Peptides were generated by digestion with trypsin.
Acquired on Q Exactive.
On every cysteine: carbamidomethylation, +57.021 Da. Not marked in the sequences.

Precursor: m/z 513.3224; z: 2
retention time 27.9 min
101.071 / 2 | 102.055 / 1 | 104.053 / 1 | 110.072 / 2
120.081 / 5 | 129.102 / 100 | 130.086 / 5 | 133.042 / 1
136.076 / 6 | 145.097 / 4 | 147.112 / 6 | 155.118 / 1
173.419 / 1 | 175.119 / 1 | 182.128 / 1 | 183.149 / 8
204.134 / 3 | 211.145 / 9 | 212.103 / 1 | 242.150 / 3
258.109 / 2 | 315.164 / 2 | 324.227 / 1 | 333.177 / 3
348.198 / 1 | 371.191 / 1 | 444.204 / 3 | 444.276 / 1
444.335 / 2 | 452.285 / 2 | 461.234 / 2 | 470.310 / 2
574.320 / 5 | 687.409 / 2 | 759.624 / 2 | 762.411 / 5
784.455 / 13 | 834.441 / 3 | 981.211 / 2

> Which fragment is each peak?
Q immonium 101.07
E immonium 102.06
y1-H2O+ 129.10
y1-NH3+ 130.09
y1+ 147.11
y2+ 204.13
y3-H2O+ 315.16
y3+ 333.18
y4-NH3+ 444.20
y4+ 461.23
y5+ 574.32
y6+ 687.41
y7+ 784.46

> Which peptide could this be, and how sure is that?
IKPLLQEGK 0.99

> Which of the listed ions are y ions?
y1, y2, y3, y4, y5, y6 and y7.

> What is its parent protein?
Ribosome-binding ATPase YchF (ychF, A0A7H8VQD1, Treponema phagedenis), residues 171 to 179.